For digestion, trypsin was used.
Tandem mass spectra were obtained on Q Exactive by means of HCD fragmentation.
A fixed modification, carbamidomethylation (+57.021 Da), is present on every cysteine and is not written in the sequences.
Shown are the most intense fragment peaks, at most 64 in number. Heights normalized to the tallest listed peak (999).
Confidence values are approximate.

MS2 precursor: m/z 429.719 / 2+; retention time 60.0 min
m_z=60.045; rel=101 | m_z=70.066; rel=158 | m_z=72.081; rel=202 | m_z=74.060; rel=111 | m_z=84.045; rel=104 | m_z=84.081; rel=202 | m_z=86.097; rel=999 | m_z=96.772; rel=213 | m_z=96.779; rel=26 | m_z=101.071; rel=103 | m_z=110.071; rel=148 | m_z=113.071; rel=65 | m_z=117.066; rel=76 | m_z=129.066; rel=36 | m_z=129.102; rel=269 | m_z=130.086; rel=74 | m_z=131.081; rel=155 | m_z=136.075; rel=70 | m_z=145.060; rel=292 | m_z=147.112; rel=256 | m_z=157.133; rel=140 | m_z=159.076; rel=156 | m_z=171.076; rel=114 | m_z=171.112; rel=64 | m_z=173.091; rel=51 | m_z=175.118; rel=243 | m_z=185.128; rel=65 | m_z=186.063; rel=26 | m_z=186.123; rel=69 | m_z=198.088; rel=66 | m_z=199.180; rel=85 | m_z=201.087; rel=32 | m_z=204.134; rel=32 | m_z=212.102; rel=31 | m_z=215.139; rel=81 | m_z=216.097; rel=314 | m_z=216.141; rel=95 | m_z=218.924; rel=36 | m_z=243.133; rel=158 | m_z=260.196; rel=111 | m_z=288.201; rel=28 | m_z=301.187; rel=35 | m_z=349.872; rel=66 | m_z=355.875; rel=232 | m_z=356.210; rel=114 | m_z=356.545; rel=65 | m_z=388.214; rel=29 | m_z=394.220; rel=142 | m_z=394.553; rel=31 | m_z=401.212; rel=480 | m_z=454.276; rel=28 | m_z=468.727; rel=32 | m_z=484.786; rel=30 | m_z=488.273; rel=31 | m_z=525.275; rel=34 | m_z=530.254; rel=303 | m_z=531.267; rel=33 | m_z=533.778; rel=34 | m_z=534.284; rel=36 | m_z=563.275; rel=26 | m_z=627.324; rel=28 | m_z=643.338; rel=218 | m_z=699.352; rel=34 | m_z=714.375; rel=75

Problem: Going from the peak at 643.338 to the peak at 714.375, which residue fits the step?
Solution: Peak-to-peak difference 71.037; matches alanine (A), residue mass 71.037.

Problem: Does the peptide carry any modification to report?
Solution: Negative.

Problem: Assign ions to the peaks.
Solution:
m/z 175.118: y1 +R
m/z 401.212: y3 +PE
m/z 530.254: y4 +E
m/z 643.338: y5 +L
m/z 714.375: y6 +A
m/z 145.060: b2 +SG
m/z 216.097: b3 +A
m/z 198.088: b3-H2O
m/z 60.045: a1
m/z 117.066: a2
m/z 101.071: internal-GA-CO
m/z 129.066: internal-GA
m/z 157.133: internal-AL-CO
m/z 185.128: internal-AL
m/z 215.139: internal-LE-CO
m/z 243.133: internal-LE
m/z 70.066: imm(P)
m/z 84.045: imm(E-H2O)
m/z 86.097: imm(L/I)

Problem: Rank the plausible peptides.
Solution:
- SGALEPER, secure, 99%